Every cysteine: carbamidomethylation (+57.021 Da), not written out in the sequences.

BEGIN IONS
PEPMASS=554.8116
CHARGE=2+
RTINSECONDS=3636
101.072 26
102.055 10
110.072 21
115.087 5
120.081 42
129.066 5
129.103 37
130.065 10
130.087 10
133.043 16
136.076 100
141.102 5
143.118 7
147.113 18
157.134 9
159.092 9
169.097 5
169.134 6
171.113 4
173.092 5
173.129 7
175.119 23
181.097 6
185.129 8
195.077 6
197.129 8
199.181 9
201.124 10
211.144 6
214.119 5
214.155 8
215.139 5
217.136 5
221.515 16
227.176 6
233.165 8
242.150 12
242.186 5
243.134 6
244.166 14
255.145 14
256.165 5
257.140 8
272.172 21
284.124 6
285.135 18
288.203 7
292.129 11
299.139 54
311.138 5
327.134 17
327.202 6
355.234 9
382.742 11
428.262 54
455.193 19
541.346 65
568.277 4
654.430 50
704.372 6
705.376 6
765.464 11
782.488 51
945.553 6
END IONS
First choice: YYQILGVPR (0.99)
Mods: none
Precursor mass error: +0.9 ppm
From protein: DnaJ homolog subfamily A member 3, mitochondrial (DNAJA3, Q96EY1)
Organism: Homo sapiens
Order not fixed by the main ion series: G6-V7
Peak annotations:
- y1, 175.12
- y2, 272.17
- y4, 428.26
- y5, 541.35
- y6, 654.43
- y7, 782.49
- y8, 945.55
- b2, 327.13
- b3, 455.19
- b4, 568.28
- y2-NH3, 255.15
- y7-NH3, 765.46
- a2, 299.14
- LG-CO internal, 143.12
- VP-CO internal, 169.13
- LG internal, 171.11
- VP internal, 197.13
- IL-CO internal, 199.18
- QI-CO internal, 214.16
- IL internal, 227.18
- QI internal, 242.15
- YQ internal, 292.13
- QIL internal, 355.23
- imm(Q), 101.07
- imm(Y), 136.08

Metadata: organism=Homo sapiens. Conditions of this sample: material: kidney tissue; method: LC-MS/MS, Q Exactive HF. Note that fragmentation was by HCD.